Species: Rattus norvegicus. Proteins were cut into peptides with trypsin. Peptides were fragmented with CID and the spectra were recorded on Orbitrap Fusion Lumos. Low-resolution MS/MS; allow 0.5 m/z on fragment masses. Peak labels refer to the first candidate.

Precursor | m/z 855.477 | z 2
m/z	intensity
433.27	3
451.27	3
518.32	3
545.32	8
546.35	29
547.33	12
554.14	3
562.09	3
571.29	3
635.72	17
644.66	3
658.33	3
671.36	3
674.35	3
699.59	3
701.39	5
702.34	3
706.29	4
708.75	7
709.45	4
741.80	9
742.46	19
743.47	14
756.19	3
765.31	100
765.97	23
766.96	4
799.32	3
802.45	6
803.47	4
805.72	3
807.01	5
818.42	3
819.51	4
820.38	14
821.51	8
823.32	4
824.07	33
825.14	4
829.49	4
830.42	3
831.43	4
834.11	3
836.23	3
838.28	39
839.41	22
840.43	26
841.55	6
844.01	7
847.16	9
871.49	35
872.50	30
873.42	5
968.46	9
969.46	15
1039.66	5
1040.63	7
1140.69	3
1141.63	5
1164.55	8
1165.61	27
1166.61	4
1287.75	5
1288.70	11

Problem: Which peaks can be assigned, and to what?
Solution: y5 = 671.36; y7 = 839.41; y8 = 968.46; y10 = 1164.55; b2 = 433.27; b3 = 546.35; b6 = 871.49; b8 = 1039.66; b9 = 1140.69; b10 = 1287.75; a3 = 518.32; b5 or y6 = 742.46; b3 isotope = 547.33

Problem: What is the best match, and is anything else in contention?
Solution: [+304.2071]-AGLPVEPATFQLY, probability 0.99

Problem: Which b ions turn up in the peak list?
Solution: b2, b3, b6, b8, b9 and b10.

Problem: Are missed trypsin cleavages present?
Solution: No site was missed.

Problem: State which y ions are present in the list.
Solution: y5, y7, y8 and y10.

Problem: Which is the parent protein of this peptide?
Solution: Guanine nucleotide-binding protein subunit alpha-12 (Gna12, Q63210), residues 136 to 148.